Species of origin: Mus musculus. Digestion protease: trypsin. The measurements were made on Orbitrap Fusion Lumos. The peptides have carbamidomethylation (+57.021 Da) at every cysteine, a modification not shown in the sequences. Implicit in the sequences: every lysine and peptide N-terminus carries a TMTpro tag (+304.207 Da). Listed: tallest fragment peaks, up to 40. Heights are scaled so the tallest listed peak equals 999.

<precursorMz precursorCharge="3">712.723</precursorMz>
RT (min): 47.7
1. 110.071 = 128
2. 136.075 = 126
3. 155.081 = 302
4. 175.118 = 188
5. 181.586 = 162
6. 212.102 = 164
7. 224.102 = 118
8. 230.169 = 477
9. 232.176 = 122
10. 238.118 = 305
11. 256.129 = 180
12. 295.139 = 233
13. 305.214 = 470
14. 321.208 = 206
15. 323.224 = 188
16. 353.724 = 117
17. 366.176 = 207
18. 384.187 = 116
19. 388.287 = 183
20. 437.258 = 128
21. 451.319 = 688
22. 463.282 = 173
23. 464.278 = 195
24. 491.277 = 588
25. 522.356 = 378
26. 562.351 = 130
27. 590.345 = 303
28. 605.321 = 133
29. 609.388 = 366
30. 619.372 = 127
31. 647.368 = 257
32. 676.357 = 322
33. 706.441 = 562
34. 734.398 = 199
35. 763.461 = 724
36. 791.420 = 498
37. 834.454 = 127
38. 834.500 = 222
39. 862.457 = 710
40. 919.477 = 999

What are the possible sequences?
GEVGSGAGPGTQAGPSAK
Estimated confidence: firm
Lower-ranked matches: none

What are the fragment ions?
919.477 → b_8
763.461 → y_5
862.457 → b_7
451.319 → y_1
491.277 → b_2
706.441 → y_4
791.420 → b_6
305.214 → cleaved tag
522.356 → y_2
609.388 → y_3
238.118 → int(PGT-H2O)
590.345 → b_3
155.081 → int(GP)
647.368 → b_4
834.500 → y_6
734.398 → b_5
256.129 → int(PGT)
463.282 → a_2
212.102 → int(GPG)
562.351 → a_3
619.372 → a_4
353.724 → y_4²⁺
384.187 → int(PGTQ)

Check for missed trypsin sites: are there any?
It has none.

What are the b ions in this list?
b2, b3, b4, b5, b6, b7 and b8.

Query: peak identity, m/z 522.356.
mz=522.356; ion=y_2; description=the last 2 residues (AK), charge 1+